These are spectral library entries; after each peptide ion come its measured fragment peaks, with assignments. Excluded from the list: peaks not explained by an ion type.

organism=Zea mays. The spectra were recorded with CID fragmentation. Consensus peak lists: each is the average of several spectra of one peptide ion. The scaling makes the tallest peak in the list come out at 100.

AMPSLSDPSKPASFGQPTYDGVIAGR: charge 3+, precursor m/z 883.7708
303.173[6] y3
416.255[5] y4
524.766[55] y10 2+
572.347[12] y6
587.275[10] b6
588.800[10] y11 2+
687.369[18] y7
699.830[5] b14-H2O 2+
702.302[15] b7
801.373[29] b16 2+
816.400[100] y24 3+
850.424[12] y8
951.474[9] y9
952.492[6] y9 13C
974.488[16] y19 2+
1014.476[7] b10
1031.998[8] y20 2+
1032.501[12] y20 2+ 13C
1048.529[58] y10
1075.519[14] y21 2+
1176.574[7] y11
1224.097[13] y24 2+
1233.606[4] y12
Estimated probability: 99%

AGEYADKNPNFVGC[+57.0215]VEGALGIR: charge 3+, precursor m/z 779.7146
345.218[15] y3
492.200[16] b5
530.731[31] b10 2+
586.357[45] y6
595.752[17] b11-NH3 2+
604.264[57] b11 2+
653.797[28] b12 2+
715.398[75] y7
744.875[25] y14 2+
762.323[15] b14 2+
814.467[45] y8
849.363[25] b8
958.972[14] y18 2+
959.472[23] y18 2+ 13C
974.497[18] y9
1031.515[100] y10
1040.504[14] y19 2+
1060.455[15] b10
1130.583[18] y11
1207.525[15] b11
Estimated probability: 99%

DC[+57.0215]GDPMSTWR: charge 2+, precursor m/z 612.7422
248.068[8] a2
258.053[3] b2-H2O
276.060[2] b2
333.081[5] b3
430.095[11] b4-H2O
448.105[15] b4
462.239[5] y3
549.271[12] y4
555.225[3] y9 2+
676.201[2] b6
680.306[9] y5
763.231[7] b7
777.359[100] y6
892.379[11] y7
949.409[58] y8
Estimated probability: 99%